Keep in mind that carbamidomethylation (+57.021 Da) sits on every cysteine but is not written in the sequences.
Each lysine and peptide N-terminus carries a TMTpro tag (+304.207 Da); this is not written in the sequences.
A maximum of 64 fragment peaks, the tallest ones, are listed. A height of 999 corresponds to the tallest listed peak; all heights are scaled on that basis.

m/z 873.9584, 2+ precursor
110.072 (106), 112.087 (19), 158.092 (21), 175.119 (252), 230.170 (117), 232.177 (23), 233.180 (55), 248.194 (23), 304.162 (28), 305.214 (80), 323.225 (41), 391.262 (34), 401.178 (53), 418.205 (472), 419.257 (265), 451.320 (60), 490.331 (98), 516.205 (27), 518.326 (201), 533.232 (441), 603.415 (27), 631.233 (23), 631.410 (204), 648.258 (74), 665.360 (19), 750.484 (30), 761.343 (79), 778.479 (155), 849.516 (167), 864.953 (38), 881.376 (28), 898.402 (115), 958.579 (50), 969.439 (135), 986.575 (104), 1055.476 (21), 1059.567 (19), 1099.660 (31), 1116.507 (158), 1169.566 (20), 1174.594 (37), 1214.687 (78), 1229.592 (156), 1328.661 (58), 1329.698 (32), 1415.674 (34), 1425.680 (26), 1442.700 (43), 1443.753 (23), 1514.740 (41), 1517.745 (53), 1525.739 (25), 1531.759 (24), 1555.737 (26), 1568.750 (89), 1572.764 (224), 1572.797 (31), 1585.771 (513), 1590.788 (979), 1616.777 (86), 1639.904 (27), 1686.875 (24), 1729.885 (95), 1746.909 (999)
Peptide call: NVLFAHLDDNER
ID confidence: very strong
Other candidates: -
PTMs: only the fixed ones
Matched intensity: 64%
Bond coverage: 11 of 11
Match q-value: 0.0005
Precursor neutral mass: 1745.902 Da
Order not shown by the fragments: none
Peak annotations:
110.072 106 immonium H
112.087 19 immonium R-NH3
158.092 21 y1-NH3
175.119 252 y1
230.170 117 ?
232.177 23 ?
233.180 55 ?
248.194 23 ?
304.162 28 y2
305.214 80 cleaved tag
323.225 41 ?
391.262 34 a1
401.178 53 y3-NH3
418.205 472 y3
419.257 265 b1
451.320 60 ?
490.331 98 a2
516.205 27 y4-NH3
518.326 201 b2
533.232 441 y4
603.415 27 a3
631.233 23 y5-NH3
631.410 204 b3
648.258 74 y5
665.360 19 b9 2+
750.484 30 a4
761.343 79 y6
778.479 155 b4
849.516 167 b5
864.953 38 prec-H2O 2+
881.376 28 y7-NH3
898.402 115 y7
958.579 50 a6
969.439 135 y8
986.575 104 b6
1055.476 21 ?
1059.567 19 ?
1099.660 31 b7
1116.507 158 y9
1169.566 20 ?
1174.594 37 ?
1214.687 78 b8
1229.592 156 y10
1328.661 58 y11
1329.698 32 ?
1415.674 34 ?
1425.680 26 ?
1442.700 43 ?
1443.753 23 b10
1514.740 41 ?
1517.745 53 ?
1525.739 25 ?
1531.759 24 ?
1555.737 26 ?
1568.750 89 ?
1572.764 224 ?
1572.797 31 b11
1585.771 513 ?
1590.788 979 ?
1616.777 86 ?
1639.904 27 ?
1686.875 24 ?
1729.885 95 ?
1746.909 999 prec

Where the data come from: Sample origin: Python bivittatus. Recorded for this sample: material: heart ventricle tissue; mixed: pooled feeding timepoints (TMT multiplex). Enzymatic digestion was performed using trypsin. The instrument was Q Exactive HF-X. Fragment m/z values are singly charged equivalents where a charge could be assigned, and as recorded otherwise.